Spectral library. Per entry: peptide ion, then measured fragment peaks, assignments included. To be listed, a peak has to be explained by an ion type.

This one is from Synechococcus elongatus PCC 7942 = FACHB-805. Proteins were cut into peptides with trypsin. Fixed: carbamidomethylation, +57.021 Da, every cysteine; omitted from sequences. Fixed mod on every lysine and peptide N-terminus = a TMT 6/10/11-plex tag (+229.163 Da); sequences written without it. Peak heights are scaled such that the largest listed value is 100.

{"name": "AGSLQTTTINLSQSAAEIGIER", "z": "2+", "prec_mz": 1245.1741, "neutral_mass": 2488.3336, "mz": [230.170,686.404,175.119,445.261,1387.718,558.345,587.351,1803.948,1236.665,301.207,1160.593,989.548,530.350,787.454,1601.852,1216.678,358.229,888.501,1236.177,1102.630,945.501,2189.137,1500.807,1932.007,273.212,658.410,1273.680,417.266,2045.099,474.268,1329.763,1914.980,971.537,858.470,716.393,1073.559,1084.621,759.457,870.490,1416.787,304.162,287.135,112.087,540.335,961.555,1074.641,1370.694,2132.127,157.108,1684.901,1903.003,330.234,417.247,972.526,1786.911,158.092,371.192,1631.880], "relInt": [100,79,76,64,61,54,52,50,49,48,40,37,36,36,36,35,32,31,29,28,27,27,26,25,25,24,24,23,22,21,20,17,15,15,14,14,14,11,10,10,10,9,9,9,9,8,8,7,7,7,7,7,6,6,6,6,5,5], "assignment": ["intact tag","b(5)","y(1)","b(3)","y(13)","b(4)","y(5)","y(17)","parent-NH3²⁺","b(1)","y(11)","b(8)","a(4)","b(6)","y(15)","b(10)","b(2)","b(7)","parent-H2O²⁺","b(9)","y(9)","y(21)","y(14)","y(18)","a(1)","a(5)","y(12)","a(3)","y(19)","y(4)","b(11)","y(18)-NH3","b(8)-H2O","y(8)","y(6)","y(10)","b(9)-H2O","a(6)","b(7)-H2O","b(12)","y(2)","y(2)-NH3","imm(R-NH3)","b(4)-H2O","a(8)","a(9)","y(13)-NH3","y(20)","y(1)-H2O","b(15)-H2O","b(17)","a(2)","y(3)","b(8)-NH3","y(17)-NH3","y(1)-NH3","internal AEIG","b(14)"]}
Estimated confidence: confident

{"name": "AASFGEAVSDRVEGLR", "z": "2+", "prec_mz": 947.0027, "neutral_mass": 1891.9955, "mz": [938.995,938.500,230.170,175.119,301.207,345.224,459.276,573.335,729.436,372.245,1164.572,288.203,792.409,273.213,962.516,863.446,663.367,606.344,938.001,112.087,712.410,344.250,158.092,764.414,1270.644,859.947,1504.750,1083.592,578.351,1549.787,827.436,588.334,431.282,328.197,1548.778,1101.601], "relInt": [100,67,49,28,21,20,20,17,16,12,12,12,11,11,10,10,8,7,6,6,6,6,5,4,4,4,4,4,4,3,3,3,3,3,3,3], "assignment": ["parent-NH3²⁺ M+1","parent-NH3²⁺","intact tag","y(1)","b(1)","y(3)","b(3)","y(5)","y(6)","b(2)","b(10)","y(2)","b(6)","a(1)","b(8)","b(7)","b(5)","b(4)","parent-H2O²⁺","imm(R-NH3)","y(6)-NH3","a(2)","y(1)-NH3","a(6)","y(12)-NH3","b(15)²⁺","y(14)-NH3","y(10)-H2O","a(4)","b(13) M+1","y(7)-NH3","b(4)-H2O","a(3)","y(3)-NH3","b(13)","y(10)"]}
Estimated confidence: confident

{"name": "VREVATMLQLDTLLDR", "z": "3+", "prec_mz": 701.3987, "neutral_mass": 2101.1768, "mz": [230.171,175.119,617.362,845.473,443.271,732.389,508.793,973.531,1016.580,565.335,743.418,158.093,885.533,1101.666,988.587,1086.617,629.863,629.362,1129.662,112.087,696.059,868.509,597.355,956.502,403.229,290.145,767.459,386.203,312.154,867.520,857.535,955.520,696.421,516.312,330.165,695.725,307.694,392.747,499.784,273.119], "relInt": [100,75,29,22,22,21,18,18,14,12,12,12,11,10,10,10,9,9,8,8,7,6,6,6,6,6,6,6,5,5,5,5,5,5,5,5,5,4,4,4], "assignment": ["intact tag","y(1)","y(5)","y(7)","b(6)²⁺","y(6)","b(7)²⁺","y(8)","b(7)","b(8)²⁺","b(11)²⁺","y(1)-NH3","b(6)","a(8)","a(7)","y(9)","b(9)²⁺ M+1","b(9)²⁺","b(8)","imm(R-NH3)","parent-NH3³⁺ M+1","b(6)-NH3","b(3)-NH3","y(8)-NH3","y(3)","y(2)","b(5)-NH3","y(3)-NH3","internal LDT-H2O","b(6)-H2O","a(6)","y(8)-H2O","b(4)-NH3","y(4)","internal LDT","parent-NH3³⁺","b(3)²⁺","b(5)²⁺","b(7)-H2O²⁺","y(2)-NH3"]}
Estimated confidence: confident